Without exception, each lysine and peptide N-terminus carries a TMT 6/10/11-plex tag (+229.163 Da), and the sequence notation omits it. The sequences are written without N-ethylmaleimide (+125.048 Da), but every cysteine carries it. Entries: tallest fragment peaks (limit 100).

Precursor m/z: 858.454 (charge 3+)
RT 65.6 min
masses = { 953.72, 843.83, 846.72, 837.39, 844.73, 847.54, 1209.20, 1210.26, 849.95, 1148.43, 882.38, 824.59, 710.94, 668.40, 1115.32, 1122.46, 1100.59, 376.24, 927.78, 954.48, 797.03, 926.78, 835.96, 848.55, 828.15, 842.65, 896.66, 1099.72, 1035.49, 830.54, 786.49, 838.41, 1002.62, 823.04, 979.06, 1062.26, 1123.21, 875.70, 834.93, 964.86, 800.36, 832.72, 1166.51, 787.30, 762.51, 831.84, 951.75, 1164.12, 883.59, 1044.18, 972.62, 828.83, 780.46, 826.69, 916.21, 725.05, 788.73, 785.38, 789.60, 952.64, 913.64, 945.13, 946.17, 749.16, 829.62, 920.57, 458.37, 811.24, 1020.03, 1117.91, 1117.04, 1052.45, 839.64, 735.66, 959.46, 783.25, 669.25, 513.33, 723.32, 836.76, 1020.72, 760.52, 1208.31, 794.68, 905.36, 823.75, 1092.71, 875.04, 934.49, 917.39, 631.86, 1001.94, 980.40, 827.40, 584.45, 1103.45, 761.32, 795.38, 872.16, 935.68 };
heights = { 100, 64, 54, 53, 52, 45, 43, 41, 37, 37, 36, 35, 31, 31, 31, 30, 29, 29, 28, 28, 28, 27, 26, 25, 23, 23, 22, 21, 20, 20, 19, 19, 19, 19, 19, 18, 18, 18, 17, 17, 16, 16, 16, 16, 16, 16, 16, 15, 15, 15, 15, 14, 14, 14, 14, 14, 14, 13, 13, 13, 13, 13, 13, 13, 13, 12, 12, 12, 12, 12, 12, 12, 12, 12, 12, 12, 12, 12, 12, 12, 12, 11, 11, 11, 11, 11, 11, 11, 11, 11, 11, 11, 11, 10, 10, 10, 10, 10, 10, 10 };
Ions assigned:
  376.24 y(1) +K
  668.40 y(3) +YE
  786.49 y(11)^2
  1115.32 y(15)^2
  1002.62 b(5)
  824.59 b(11)^2
  953.72 b(13)^2 +EE
  1099.72 b(15)^2 +YE
  669.25 y(3) 13C
Possible identities: {"DKATQTESAWAEEYEK": 0.95}
Modifications: only the fixed ones
Elemental formula: C105[13C]12H180N23[15N]3O38
Theoretical neutral mass: 2572.3265 Da
From protein: Protein FAM117B (Fam117b, Q3U3E2)
Protein positions: 243-258
Species: Mus musculus
Measured neutral mass: 2572.340 Da
Residues the ladder does not order: K2-Q5, T6-A11, Y14-E15

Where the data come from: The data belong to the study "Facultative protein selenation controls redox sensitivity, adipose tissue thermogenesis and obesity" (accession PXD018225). Sample from Mus musculus. Peptides were produced with trypsin as the protease. Setup: LTQ Orbitrap Velos, CID. Fragment tolerance: 0.5 m/z.